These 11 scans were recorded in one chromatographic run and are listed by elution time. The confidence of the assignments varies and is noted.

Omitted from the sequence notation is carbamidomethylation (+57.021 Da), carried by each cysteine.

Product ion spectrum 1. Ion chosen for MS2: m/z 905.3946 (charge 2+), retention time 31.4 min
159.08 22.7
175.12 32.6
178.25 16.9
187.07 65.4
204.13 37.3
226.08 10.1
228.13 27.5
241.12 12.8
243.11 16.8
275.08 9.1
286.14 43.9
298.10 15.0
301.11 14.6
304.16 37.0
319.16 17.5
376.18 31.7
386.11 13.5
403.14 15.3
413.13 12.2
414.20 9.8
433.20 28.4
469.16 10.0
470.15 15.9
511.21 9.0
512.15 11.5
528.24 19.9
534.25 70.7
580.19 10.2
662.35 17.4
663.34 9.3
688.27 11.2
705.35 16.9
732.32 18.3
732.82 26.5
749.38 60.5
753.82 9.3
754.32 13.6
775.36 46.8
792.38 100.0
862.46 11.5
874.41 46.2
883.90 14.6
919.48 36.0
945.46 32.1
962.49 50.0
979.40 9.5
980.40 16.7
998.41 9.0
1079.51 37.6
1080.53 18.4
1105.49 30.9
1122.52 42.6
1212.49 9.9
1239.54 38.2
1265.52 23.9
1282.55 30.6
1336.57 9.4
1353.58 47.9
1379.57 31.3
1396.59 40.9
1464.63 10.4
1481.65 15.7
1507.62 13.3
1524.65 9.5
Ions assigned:
y(1) +R 175.12
y(2) +E 304.16
y(3) +E 433.20
y(4) +T 534.25
y(5) +K[+43.0058] 705.35
y(6) +S 792.38
y(8) +GI 962.49
y(9) +C 1122.52
y(10) +C 1282.55
y(11) +N 1396.59
y(12) +Q 1524.65
b(2) +DA 187.07
b(3) +V 286.14
b(4) +Q 414.20
b(5) +N 528.24
b(6) +C 688.27
b(13)++ 753.82
y(6)-NH3 775.36
y(8)-NH3 945.46
y(9)-NH3 1105.49
y(10)-NH3 1265.52
y(11)-NH3 1379.57
y(12)-NH3 1507.62
y(12)-NH3++ 754.32
b(5)-NH3 511.21
a(2) 159.08
internal VQ 228.13
internal QN 243.11
internal NC 275.08
internal QNC 403.14
Best match: DAVQNCCGISK[+43.0058]TEER - high
Modifications: carbamylation on K11
Cleavages seen: 12 of 14
Organism: Homo sapiens

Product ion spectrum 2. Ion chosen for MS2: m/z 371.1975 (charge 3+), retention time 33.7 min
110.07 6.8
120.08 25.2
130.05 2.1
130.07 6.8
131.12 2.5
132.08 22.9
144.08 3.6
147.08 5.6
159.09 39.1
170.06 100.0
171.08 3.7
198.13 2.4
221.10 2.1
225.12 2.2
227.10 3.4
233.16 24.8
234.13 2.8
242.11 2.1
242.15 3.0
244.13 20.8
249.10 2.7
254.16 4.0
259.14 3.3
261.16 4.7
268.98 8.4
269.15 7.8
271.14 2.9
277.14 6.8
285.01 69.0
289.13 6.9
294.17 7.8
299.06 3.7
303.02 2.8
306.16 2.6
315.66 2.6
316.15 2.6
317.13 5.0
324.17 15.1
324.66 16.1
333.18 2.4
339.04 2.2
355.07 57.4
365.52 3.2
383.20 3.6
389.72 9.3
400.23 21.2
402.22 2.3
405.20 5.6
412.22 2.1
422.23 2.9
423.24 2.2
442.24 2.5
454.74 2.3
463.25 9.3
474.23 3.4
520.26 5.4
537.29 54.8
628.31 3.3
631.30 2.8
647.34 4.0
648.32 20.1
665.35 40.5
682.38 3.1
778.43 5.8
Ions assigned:
y(1) +Q 147.08
y(2) +P 244.13
y(3) +R 400.23
y(4) +H 537.29
y(4)++ 269.15
y(5) +Q 665.35
y(5)++ 333.18
y(6) +L 778.43
y(6)++ 389.72
y(7)++ +F 463.25
y(1)-NH3 130.05
y(2)-NH3 227.10
y(3)-NH3 383.20
y(4)-NH3 520.26
y(5)-NH3 648.32
y(5)-NH3++ 324.66
y(7)-NH3++ 454.74
a(2) 306.16
p-NH3+++ 365.52
internal FL-CO 233.16
internal LQ 242.15
internal RP 254.16
internal FL 261.16
internal HR 294.17
internal QHR 422.23
imm(H) 110.07
imm(F) 120.08
imm(W) 159.09
Best match: WFLQHRPQ - very high
Modifications: none
Cleavages seen: 7 of 7

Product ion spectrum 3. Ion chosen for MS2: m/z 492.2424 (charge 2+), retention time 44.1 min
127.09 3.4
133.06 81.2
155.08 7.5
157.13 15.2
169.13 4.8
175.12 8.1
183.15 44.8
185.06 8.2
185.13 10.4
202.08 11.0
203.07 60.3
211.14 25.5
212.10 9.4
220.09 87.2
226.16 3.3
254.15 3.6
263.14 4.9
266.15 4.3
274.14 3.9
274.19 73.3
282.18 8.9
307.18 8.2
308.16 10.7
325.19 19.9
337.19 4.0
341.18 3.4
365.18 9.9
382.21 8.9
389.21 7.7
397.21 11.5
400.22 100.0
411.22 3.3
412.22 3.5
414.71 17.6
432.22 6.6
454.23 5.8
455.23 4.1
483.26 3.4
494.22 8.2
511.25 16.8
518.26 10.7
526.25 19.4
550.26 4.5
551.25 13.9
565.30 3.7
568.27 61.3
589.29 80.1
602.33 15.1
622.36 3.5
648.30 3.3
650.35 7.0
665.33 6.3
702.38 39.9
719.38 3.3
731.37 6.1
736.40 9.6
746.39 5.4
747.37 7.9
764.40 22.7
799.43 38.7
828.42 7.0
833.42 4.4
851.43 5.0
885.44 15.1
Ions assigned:
y(1) +N 133.06
y(2) +S 220.09
b(2) +NP 212.10
b(3) +L 325.19
b(4) +G 382.21
b(5) +E 511.25
b(6) +G 568.27
b(7) +P 665.33
b(8) +V 764.40
b(9) +S 851.43
y(2)-H2O 202.08
y(2)-NH3 203.07
y(5)-H2O 455.23
b(3)-H2O 307.18
b(3)-NH3 308.16
b(4)-NH3 365.18
b(5)-NH3 494.22
b(6)-H2O 550.26
b(6)-NH3 551.25
b(7)-NH3 648.30
b(8)-H2O 746.39
b(8)-NH3 747.37
b(9)-H2O 833.42
a(5) 483.26
a(8) 736.40
internal GP-CO 127.09
internal GP 155.08
internal PL-CO 183.15
internal PL 211.14
internal GPV 254.15
internal GPVS 341.18
internal PLGE 397.21
internal PLGEG 454.23
Best match: NPLGEGPVSN - very high
Modifications: none
Cleavages seen: 8 of 9
Organism: Homo sapiens

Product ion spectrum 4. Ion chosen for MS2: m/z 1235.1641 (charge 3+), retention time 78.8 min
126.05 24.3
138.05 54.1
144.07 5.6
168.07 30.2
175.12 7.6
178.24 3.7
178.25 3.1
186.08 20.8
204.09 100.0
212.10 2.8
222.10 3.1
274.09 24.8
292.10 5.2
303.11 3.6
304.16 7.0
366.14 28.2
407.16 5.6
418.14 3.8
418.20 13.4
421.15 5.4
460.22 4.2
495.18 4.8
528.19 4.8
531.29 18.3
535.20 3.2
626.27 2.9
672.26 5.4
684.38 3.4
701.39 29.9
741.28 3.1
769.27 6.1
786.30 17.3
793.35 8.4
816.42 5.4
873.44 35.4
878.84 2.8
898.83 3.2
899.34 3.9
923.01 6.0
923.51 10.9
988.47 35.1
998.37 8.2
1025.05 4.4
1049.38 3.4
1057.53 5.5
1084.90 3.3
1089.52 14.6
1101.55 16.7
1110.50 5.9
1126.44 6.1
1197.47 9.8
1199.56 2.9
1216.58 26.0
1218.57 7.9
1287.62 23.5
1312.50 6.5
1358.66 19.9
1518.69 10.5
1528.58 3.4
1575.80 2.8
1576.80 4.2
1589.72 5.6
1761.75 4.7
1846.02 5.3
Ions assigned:
y(1) +R 175.12
y(2) +E 304.16
y(3) +N 418.20
y(4) +L 531.29
y(6) +GI 701.39
y(7) +D 816.42
y(8) +G 873.44
y(9) +D 988.47
y(10) +I 1101.55
y(11) +D 1216.58
y(12) +A 1287.62
y(13) +A 1358.66
y(14) +C 1518.69
y(15) +A 1589.72
b(3) +CPY 421.15
b(4) +N 535.20
b(5) +H 672.26
b(6) +N 786.30
b(8) +PD 998.37
b(9) +Q 1126.44
b(10) +A 1197.47
b(11) +D 1312.50
b(13) +TD 1528.58
b(15)++ +NN 878.84
y(11)-NH3 1199.56
b(6)-NH3 769.27
b(16)-NH3++ 898.83
b(19)-NH3++ 1049.38
b(20)-NH3++ 1084.90
internal NP 212.10
internal ACA 303.11
internal DACA 418.14
internal PYNHN 626.27
b(16)-NH3++ M+1 899.34
Best match: CPYNHNPDQADTDNNGEGDACAADIDGDGILNER - very high
Modifications: only the fixed ones
Cleavages seen: 24 of 33
Organism: Homo sapiens

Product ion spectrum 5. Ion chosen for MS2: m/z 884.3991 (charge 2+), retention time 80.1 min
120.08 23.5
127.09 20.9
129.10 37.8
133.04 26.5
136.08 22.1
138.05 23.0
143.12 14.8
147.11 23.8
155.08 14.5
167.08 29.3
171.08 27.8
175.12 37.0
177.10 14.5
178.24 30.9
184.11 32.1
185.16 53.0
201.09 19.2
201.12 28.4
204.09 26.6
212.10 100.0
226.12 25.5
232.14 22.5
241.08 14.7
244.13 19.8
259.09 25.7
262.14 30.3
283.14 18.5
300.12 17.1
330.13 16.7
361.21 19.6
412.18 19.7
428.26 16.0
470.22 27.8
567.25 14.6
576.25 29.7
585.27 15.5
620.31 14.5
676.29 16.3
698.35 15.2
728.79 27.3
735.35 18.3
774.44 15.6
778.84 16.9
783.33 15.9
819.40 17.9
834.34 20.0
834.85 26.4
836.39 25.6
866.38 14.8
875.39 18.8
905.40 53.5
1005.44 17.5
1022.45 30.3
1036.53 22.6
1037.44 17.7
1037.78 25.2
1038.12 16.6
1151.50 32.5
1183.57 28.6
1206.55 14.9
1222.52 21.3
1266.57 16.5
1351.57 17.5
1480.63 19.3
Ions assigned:
y(8) 875.39
b(6) 620.31
b(7) +D 735.35
b(8) +T 836.39
b(10) +GE 1022.45
b(11) +E 1151.50
b(11)++ 576.25
b(12) +A 1222.52
b(13) +E 1351.57
b(13)++ 676.29
b(14) +E 1480.63
b(10)-NH3 1005.44
b(11)-H2O++ 567.25
Best match: HPQGSLDTGEEAEEVGL - high
Modifications: none
Cleavages seen: 9 of 16
Organism: Homo sapiens

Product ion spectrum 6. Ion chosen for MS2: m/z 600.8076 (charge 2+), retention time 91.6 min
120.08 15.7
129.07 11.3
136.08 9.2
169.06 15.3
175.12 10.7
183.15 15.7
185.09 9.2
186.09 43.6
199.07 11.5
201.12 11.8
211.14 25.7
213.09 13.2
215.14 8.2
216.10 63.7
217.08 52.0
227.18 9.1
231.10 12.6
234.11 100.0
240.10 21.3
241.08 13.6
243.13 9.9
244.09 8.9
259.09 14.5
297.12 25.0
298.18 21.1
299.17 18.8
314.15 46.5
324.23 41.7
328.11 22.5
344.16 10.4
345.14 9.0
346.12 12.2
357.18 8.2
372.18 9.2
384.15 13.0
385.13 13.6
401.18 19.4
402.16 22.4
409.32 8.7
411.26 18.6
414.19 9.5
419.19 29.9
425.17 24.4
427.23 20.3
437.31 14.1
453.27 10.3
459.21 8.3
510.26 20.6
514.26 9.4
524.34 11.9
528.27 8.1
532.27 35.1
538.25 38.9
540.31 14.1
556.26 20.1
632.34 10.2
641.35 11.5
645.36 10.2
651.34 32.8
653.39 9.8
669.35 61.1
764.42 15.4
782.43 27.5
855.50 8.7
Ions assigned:
y(2) +QS 234.11
y(4) +GQ 419.19
y(5) +I 532.27
y(6) +L 645.36
y(8) +PL 855.50
b(2) +EE 259.09
b(3) +S 346.12
b(5) +PL 556.26
b(6) +L 669.35
b(7) +I 782.43
y(2)-H2O 216.10
y(2)-NH3 217.08
y(3)-H2O 344.16
y(3)-NH3 345.14
y(4)-H2O 401.18
y(4)-NH3 402.16
y(5)-H2O 514.26
b(2)-H2O 241.08
b(3)-H2O 328.11
b(4)-H2O 425.17
b(5)-H2O 538.25
b(6)-H2O 651.34
b(7)-H2O 764.42
a(2) 231.10
a(5) 528.27
a(6) 641.35
internal PL-CO 183.15
internal SP 185.09
internal GQ 186.09
internal PL 211.14
internal LL 227.18
internal SPL 298.18
internal IGQ 299.17
internal GQQ 314.15
internal PLL 324.23
internal SPLL 411.26
internal IGQQ 427.23
internal PLLI 437.31
Best match: EESPLLIGQQS - very high
Modifications: none
Cleavages seen: 6 of 10
Organism: Homo sapiens

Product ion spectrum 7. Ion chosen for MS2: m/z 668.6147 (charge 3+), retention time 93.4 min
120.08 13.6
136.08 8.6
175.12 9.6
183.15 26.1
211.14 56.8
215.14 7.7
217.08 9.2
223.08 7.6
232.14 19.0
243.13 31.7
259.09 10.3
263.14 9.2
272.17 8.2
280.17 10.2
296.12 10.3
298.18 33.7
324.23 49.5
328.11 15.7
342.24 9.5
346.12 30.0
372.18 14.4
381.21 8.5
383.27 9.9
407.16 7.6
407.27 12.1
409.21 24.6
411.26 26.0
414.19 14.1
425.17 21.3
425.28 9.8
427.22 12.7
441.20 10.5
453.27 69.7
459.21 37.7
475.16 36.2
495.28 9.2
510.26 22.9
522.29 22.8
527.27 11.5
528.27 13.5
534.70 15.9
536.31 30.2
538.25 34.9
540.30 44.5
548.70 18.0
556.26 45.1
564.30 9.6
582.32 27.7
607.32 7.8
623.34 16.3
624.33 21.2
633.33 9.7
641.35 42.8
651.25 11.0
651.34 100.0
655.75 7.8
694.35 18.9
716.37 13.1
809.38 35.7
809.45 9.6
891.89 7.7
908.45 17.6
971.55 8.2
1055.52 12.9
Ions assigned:
y(1) +R 175.12
y(2) +G 232.14
y(5) +FLD 607.32
y(6) +S 694.35
y(7) +D 809.38
y(8) +V 908.45
y(9) +F 1055.52
y(9)++ 528.27
b(2) +[+27.9949]-GH 223.08
b(8)++ 475.16
b(9)++ +F 548.70
b(11)++ +VD 655.75
imm(F) 120.08
Best match: [+27.9949]-GHGEDHCQFVDSFLDGR - moderate

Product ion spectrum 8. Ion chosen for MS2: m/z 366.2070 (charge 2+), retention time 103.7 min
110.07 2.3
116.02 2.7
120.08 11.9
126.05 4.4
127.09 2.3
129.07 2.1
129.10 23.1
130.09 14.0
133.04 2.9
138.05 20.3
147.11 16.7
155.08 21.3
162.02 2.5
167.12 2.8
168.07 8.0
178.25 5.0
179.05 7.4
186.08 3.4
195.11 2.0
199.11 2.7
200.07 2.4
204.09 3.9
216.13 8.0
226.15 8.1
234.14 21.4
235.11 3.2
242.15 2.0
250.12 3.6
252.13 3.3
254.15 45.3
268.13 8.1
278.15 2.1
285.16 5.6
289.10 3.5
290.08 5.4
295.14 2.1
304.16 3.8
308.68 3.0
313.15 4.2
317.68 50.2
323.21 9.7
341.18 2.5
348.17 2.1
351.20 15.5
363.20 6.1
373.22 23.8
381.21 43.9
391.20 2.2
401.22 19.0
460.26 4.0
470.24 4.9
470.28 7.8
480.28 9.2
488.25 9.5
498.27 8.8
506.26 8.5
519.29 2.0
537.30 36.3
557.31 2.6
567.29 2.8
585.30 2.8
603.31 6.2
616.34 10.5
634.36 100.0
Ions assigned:
y(1) +K 147.11
y(2) +S 234.14
y(3) +F 381.21
y(4) +V 480.28
y(5) +G 537.30
y(6) +P 634.36
y(6)++ 317.68
b(2) +PP 195.11
b(3) +G 252.13
b(4) +V 351.20
b(5) +F 498.27
b(6) +S 585.30
y(1)-H2O 129.10
y(1)-NH3 130.09
y(2)-H2O 216.13
y(3)-H2O 363.20
y(5)-H2O 519.29
y(6)-H2O 616.34
y(6)-H2O++ 308.68
b(6)-H2O 567.29
a(2) 167.12
a(4) 323.21
a(5) 470.28
a(6) 557.31
internal PG-CO 127.09
internal PG 155.08
internal FS 235.11
internal PGV 254.15
internal GVF 304.16
internal GVFS 391.20
internal PGVF 401.22
internal PGVFS 488.25
imm(F) 120.08
Best match: PPGVFSK - very high
Modifications: none
Cleavages seen: 6 of 6
Organism: Homo sapiens

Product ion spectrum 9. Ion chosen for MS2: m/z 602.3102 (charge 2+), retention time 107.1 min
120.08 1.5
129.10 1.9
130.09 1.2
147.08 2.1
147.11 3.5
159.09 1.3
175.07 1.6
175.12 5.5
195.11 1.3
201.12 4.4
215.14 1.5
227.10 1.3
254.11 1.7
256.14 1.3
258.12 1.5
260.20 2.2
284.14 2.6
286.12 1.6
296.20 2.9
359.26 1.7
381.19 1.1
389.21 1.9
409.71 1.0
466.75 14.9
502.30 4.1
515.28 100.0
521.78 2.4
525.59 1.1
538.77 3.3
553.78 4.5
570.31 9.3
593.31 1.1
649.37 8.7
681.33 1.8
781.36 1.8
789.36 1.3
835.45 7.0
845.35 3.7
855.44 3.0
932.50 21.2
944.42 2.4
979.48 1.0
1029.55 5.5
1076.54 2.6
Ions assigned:
y(1) +R 175.12
y(3) +VD 389.21
y(4) +I 502.30
y(5) +F 649.37
y(6) +W 835.45
y(7) +P 932.50
y(7)++ 466.75
y(8) +P 1029.55
y(8)++ 515.28
b(2) +SS 175.07
y(6)-NH3++ 409.71
b(3)-H2O 254.11
a(2) 147.08
p-H2O++ 593.31
internal PP 195.11
internal PW-CO 256.14
internal PW 284.14
internal PPW 381.19
imm(F) 120.08
imm(W) 159.09
Best match: SSPPWFIVDR - high
Modifications: none
Cleavages seen: 7 of 9

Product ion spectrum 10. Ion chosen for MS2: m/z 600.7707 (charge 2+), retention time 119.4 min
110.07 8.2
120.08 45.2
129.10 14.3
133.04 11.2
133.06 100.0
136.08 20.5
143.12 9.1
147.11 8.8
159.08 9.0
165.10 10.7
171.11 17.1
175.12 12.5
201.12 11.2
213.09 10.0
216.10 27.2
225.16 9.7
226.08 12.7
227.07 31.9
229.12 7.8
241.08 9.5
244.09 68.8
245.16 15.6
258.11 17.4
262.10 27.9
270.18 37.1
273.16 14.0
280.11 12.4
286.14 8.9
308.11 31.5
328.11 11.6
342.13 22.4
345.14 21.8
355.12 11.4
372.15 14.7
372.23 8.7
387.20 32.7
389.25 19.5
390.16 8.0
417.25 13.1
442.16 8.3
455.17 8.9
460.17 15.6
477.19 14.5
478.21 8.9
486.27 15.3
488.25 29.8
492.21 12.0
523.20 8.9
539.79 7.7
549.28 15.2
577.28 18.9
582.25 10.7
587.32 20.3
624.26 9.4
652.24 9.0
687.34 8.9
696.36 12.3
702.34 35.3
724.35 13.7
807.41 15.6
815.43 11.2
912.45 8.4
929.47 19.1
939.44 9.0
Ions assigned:
y(1) +N 133.06
y(2) +E 262.10
y(3) +Q 390.16
y(4) +S 477.19
y(5) +F 624.26
b(2) +LG 171.11
b(3) +V 270.18
b(4) +F 417.25
b(5) +C 577.28
b(6) +F 724.35
b(8) +SQ 939.44
y(2)-H2O 244.09
y(3)-H2O 372.15
y(4)-NH3 460.17
a(2) 143.12
a(4) 389.25
a(5) 549.28
a(6) 696.36
internal SQE 345.14
internal FCF 455.17
internal FSQE 492.21
internal CFSQ 523.20
imm(F) 120.08
imm(C(cam)) 133.04
Best match: LGVFCFSQEN - very high
Modifications: only the fixed ones
Cleavages seen: 8 of 9

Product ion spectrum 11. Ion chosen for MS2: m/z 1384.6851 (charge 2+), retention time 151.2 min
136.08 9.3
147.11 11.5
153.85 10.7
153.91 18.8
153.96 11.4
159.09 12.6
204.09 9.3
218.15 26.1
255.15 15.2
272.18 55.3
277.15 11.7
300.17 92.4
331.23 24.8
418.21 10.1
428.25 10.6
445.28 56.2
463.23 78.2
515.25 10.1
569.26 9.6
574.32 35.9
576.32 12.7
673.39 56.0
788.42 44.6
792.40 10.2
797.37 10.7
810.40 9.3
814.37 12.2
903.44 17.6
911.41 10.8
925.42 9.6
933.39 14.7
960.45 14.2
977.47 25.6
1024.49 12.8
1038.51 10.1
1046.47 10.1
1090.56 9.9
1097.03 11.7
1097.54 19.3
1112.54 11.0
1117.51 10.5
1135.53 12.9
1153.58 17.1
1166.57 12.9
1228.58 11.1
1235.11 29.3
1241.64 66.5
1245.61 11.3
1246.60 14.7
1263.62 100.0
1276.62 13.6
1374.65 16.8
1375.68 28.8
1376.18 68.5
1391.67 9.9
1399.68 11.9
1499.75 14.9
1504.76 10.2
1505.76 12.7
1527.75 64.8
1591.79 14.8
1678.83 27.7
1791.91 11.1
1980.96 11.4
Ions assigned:
y(1) +K 147.11
y(2) +A 218.15
y(3) +L 331.23
y(4) +N 445.28
y(5) +E 574.32
y(6) +V 673.39
y(7) +D 788.42
y(8) +D[+21.9819] 925.42
y(9) +L 1038.51
y(11) +GA 1166.57
y(12) +P 1263.62
y(13) +Q 1391.67
y(14) +L 1504.76
y(15) +S 1591.79
y(16) +S 1678.83
y(17) +L 1791.91
y(21)++ 1097.03
y(22)++ +L 1153.58
y(23)++ +Y 1235.11
b(2) +WL 300.17
b(3) +Y 463.23
b(4) +L 576.32
b(6) +SE 792.40
b(8) +NA 977.47
b(9) +L 1090.56
b(13) 1505.76
b(18) 1980.96
y(4)-NH3 428.25
y(12)-H2O 1245.61
y(13)-NH3 1374.65
b(8)-NH3 960.45
b(11)-H2O 1246.60
a(2) 272.18
p-H2O++ 1375.68
p-NH3++ 1376.18
internal LY 277.15
imm(Y) 136.08
imm(W) 159.09
y(21)++ M+1 1097.54
Best match: WLYLSENALSSLQPGALDDVENLAK + a sodium ion in place of a proton (+21.982 Da) (site open) - high
Organism: Homo sapiens

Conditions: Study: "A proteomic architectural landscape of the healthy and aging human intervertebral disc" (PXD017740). This sample is of Homo sapiens origin. Spatial proteomics of human lumbar intervertebral discs from a young and an aged cadaver, sampling 11 locations (outer and inner annulus fibrosus, nucleus pulposus and transition zone) across three disc levels to build a reference proteome and describe age-related changes. Experimental condition: material: intervertebral disc; extract: 4M guanidine hydrochloride extract, tryptic peptides; fraction: high pH reversed-phase fraction 2. The protease used was trypsin. MS/MS on Orbitrap Fusion Lumos, fragmentation by HCD.